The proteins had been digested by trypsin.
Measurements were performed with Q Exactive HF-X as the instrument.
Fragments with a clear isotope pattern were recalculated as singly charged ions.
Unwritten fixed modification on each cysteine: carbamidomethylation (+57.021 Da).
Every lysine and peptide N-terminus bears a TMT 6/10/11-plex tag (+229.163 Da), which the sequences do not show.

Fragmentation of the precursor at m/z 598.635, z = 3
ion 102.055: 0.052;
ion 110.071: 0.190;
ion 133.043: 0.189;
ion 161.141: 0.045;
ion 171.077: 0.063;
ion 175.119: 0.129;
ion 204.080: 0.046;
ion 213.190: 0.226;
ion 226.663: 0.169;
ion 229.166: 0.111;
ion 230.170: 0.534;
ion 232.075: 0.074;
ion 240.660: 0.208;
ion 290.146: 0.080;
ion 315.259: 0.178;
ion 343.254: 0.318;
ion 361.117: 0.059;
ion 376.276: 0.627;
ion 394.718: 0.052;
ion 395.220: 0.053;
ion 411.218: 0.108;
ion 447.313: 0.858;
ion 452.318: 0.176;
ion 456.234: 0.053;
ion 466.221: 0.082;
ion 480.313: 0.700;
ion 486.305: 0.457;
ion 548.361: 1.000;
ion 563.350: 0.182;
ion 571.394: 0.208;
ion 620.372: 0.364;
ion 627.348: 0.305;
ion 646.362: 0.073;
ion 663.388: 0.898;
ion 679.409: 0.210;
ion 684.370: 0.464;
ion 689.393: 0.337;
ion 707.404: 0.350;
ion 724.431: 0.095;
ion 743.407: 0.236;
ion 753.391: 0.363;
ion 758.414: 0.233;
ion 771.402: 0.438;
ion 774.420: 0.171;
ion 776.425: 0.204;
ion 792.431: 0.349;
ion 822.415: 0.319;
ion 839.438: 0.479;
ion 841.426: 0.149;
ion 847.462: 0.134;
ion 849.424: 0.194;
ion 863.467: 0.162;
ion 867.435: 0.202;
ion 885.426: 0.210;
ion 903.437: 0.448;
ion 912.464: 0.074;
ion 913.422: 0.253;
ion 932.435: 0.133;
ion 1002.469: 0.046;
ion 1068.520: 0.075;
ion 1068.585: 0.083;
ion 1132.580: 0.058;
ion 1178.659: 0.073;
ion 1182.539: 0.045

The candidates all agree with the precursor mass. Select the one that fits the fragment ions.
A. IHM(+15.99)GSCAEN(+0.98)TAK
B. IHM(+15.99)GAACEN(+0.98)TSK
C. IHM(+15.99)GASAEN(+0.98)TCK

It's A: IHM(+15.99)GSCAEN(+0.98)TAK. Looking at matched b and y ions, we get 14 for A, 6 for B and 6 for C.

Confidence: 99%
Identified fragments: y1 (376.276) | y2 (447.313) | y3 (548.361) | y4 (663.388) | y5 (792.431) | y6 (863.467) | b1 (343.254) | b2 (480.313) | b2^2+ (240.660) | b3 (627.348) | b4 (684.370) | b5 (771.402) | b6^2+ (466.221) | b7 (1002.469) | y4-17 (646.362) | y5-18 (774.420) | b3-64 (563.350) | b4-64 (620.372) | b5-64 (707.404) | b5-18 (753.391) | b6-64 (867.435) | b6-18 (913.422) | b9-64 (1182.539) | a1 (315.259) | a2 (452.318) | a5 (743.407) | CA-28 internal (204.080) | CA internal (232.075) | CAE internal (361.117) | imm. E (102.055) | imm. H (110.071) | imm. C(cam) (133.043) | tag ion (230.170)